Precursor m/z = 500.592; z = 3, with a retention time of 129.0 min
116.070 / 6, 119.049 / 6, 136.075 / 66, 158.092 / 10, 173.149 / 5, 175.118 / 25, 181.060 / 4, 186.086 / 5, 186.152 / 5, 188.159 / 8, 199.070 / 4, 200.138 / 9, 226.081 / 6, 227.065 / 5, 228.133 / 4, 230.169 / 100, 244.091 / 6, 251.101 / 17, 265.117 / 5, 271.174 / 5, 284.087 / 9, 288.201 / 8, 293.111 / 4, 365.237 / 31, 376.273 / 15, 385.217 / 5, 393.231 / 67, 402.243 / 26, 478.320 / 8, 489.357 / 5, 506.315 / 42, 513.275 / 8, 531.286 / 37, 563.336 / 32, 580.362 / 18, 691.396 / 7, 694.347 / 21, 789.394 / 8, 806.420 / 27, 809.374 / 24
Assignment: (tmt)-YLGQDYENLR
Confidence: 0.99
Could also be: nothing close
Molecular formula: C64[13C]4H103N16[15N]O21; Monoisotopic mass: 1498.7619 Da; Intensity explained: 84%; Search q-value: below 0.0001; Order not shown by the fragments: none
What each peak is: 230.169 (whole tag); 393.231 (b1); 136.075 (imm. Y); 506.315 (b2); 531.286 (y4); 563.336 (b3); 365.237 (a1); 806.420 (b5); 402.243 (y3); 175.118 (y1); 809.374 (y6); 694.347 (y5); 158.092 (y1-NH3); 200.138 (int. NL-CO); 513.275 (y4-H2O); 789.394 (b5-NH3); 288.201 (y2); 478.320 (a2); 691.396 (b4); 244.091 (int. QD); 271.174 (y2-NH3); 385.217 (y3-NH3); 265.117 (int. YE-CO); 186.086 (int. GQ); 228.133 (int. NL); 293.111 (int. YE)

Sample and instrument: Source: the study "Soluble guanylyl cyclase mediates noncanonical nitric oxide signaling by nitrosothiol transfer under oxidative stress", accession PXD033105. The study's record names Mus musculus and Rattus norvegicus. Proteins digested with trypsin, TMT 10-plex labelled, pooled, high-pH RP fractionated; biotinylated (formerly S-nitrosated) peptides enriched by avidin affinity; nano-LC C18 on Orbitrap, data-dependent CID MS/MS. Enzyme used for proteolysis: trypsin. Acquisition was done on Q Exactive HF.